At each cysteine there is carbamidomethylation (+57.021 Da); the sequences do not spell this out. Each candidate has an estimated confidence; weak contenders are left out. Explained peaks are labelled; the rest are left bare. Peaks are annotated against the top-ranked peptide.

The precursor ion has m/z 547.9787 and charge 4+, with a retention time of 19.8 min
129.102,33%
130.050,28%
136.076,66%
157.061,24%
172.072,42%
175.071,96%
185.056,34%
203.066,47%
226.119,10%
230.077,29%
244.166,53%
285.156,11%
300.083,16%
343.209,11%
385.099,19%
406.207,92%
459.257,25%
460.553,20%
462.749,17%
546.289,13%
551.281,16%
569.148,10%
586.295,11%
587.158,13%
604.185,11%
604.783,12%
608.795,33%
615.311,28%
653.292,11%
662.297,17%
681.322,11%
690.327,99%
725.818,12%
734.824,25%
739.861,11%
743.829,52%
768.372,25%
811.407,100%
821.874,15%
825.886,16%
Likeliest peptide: none found
Precursor neutral mass: 2187.886 Da

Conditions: The study covers Sulfurospirillum multivorans and Sulfurospirillum cavolei NBRC 109482. Experimental condition: material: cells; extract: crude extract, short SDS gel cleanup. The digestion used trypsin. Spectra were acquired by HCD fragmentation; the instrument was Orbitrap Fusion.